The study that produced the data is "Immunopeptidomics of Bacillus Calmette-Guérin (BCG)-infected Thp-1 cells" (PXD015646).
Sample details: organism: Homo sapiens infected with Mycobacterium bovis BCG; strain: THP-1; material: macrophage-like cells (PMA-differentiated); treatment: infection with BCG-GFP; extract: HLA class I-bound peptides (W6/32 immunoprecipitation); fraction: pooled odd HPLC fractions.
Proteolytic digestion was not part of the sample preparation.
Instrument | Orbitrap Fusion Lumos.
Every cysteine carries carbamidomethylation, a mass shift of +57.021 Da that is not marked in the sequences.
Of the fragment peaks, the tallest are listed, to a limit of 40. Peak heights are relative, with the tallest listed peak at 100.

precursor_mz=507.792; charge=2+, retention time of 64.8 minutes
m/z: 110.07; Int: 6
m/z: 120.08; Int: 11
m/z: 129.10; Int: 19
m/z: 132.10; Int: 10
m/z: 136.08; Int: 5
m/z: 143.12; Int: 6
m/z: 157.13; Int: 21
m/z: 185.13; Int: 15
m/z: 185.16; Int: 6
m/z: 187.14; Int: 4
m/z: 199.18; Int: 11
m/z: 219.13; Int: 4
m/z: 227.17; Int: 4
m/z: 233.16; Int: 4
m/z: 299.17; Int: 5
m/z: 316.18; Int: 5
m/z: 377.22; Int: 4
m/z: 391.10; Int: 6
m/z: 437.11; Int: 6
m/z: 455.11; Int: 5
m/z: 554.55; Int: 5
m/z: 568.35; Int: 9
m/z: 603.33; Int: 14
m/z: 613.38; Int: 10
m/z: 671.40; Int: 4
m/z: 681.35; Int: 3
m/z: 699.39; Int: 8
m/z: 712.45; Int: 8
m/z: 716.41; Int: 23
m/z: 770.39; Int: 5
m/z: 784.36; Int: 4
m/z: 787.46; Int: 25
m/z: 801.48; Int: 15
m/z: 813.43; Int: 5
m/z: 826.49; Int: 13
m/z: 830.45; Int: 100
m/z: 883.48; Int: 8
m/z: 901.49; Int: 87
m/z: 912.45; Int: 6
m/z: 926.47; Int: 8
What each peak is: 132.10 (y1); 219.13 (y2); 316.18 (y3); 603.33 (y5); 716.41 (y6); 830.45 (y7); 901.49 (y8); 185.13 (b2); 299.17 (b3); 568.35 (b5); 699.39 (b6); 883.48 (b8); 813.43 (y7-NH3); 157.13 (a2); 671.40 (a6)
Candidate: IANIRMPSL
P(correct): 99%
Alternative assignments: n/a
Mods: none
Formula: C44H79N13O12S
Protein: Transketolase (TKT, P29401)
Precursor neutral mass: 1013.569 Da
Residues whose order the peaks leave open: none